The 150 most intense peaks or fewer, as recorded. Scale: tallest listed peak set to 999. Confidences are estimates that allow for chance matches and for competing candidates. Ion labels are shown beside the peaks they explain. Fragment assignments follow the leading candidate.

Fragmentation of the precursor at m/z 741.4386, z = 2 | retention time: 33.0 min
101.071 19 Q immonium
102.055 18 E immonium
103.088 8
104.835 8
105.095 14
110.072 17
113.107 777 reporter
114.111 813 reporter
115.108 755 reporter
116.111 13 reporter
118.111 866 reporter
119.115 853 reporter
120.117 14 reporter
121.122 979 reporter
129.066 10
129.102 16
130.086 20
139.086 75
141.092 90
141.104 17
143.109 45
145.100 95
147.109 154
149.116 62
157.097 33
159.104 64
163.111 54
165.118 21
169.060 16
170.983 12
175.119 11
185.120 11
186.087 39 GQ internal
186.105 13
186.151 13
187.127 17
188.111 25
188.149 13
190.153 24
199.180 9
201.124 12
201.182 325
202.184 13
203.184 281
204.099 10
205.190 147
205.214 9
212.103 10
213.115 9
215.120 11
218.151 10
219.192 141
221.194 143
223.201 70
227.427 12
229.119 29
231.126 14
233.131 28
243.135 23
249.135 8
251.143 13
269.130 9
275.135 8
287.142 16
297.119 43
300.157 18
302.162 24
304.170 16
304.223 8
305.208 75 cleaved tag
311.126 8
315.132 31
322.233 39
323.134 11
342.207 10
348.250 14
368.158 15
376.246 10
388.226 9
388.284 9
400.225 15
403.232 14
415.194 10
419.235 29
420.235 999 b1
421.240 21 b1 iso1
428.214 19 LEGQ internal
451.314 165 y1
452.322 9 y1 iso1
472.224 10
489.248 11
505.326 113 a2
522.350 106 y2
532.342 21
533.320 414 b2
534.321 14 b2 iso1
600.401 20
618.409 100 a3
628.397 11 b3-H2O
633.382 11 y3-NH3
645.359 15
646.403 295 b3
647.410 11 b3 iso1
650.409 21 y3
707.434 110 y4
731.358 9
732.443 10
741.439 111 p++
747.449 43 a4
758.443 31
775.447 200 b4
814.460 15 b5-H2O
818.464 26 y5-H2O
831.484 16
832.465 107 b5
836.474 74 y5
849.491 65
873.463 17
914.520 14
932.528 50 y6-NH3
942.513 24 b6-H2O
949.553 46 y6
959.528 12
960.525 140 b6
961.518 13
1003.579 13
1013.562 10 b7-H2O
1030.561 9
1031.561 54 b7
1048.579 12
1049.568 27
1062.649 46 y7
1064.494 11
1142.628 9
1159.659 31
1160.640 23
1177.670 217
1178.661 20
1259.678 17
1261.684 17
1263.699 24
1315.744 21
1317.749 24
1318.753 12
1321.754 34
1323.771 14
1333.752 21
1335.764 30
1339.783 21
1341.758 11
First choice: [iTRAQ8plex]-DLLEGQAK[iTRAQ8plex]
Match probability: 99%
Other possibilities: nothing close
Mods: an iTRAQ 8-plex tag on the N-terminus and an iTRAQ 8-plex tag on K8
Share of listed intensity explained: 71%
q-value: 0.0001
Neutral mass: 1480.863 Da
Residues whose order the peaks leave open: none

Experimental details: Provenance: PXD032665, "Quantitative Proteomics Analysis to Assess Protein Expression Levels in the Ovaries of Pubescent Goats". Taxonomy: Capra hircus. Recorded for this sample: strain: Anhui white goat; material: ovary; itraq mix: prepubertal and pubertal ovaries. enzyme=trypsin. Acquisition was done on Q Exactive HF.